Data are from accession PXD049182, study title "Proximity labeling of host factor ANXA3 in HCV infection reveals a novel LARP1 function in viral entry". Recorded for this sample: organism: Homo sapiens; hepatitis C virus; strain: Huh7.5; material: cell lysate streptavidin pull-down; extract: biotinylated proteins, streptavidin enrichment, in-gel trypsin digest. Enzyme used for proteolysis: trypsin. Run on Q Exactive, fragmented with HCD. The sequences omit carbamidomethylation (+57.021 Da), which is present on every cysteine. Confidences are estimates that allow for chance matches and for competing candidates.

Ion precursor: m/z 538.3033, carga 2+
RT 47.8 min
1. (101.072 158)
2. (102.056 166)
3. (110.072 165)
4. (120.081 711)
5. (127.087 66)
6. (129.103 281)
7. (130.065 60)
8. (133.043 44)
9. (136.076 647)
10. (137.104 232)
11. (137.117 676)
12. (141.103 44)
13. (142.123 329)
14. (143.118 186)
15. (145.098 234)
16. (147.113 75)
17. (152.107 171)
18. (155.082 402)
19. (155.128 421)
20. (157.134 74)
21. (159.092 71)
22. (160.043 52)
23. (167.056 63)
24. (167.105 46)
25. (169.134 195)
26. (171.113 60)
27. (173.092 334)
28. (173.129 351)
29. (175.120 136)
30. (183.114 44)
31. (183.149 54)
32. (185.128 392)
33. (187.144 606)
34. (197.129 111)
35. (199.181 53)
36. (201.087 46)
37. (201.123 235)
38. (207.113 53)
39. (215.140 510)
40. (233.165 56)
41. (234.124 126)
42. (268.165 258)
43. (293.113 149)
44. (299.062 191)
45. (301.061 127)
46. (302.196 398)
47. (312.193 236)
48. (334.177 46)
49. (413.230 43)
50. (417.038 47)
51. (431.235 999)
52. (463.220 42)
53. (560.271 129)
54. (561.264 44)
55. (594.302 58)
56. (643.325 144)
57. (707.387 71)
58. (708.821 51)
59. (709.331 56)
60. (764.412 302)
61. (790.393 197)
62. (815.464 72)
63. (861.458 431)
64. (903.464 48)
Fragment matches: y1+ at 155.128; y2+ at 302.196; y3+ at 431.235; y4+ at 594.302; y5+ at 707.387; y6+ at 764.412; y7+ at 861.458; b2+ at 215.140; b3+ at 312.193; y1-H2O+ at 137.117; y3-H2O+ at 413.230; b2-H2O+ at 197.129; b8-H2O+ at 903.464; a2+ at 187.144; int(PG-CO) at 127.087; int(GL-CO) at 143.118; int(PG) at 155.082; int(GL) at 171.113; int(PGL) at 268.165; int(YE) at 293.113; int(GLY) at 334.177; int(GLYE) at 463.220; int(PGLYE) at 560.271; immonium E at 102.056; immonium F at 120.081; immonium Y at 136.076
Proposed sequence: LTPGLYEFK[Label:13C(6)15N(2)]
Posterior probability: 0.99
Other contenders: none in contention
Modified residues: a heavy SILAC label on K9
Formula: C46[13C]6H78N8[15N]2O14
Bonds covered: 7 of 8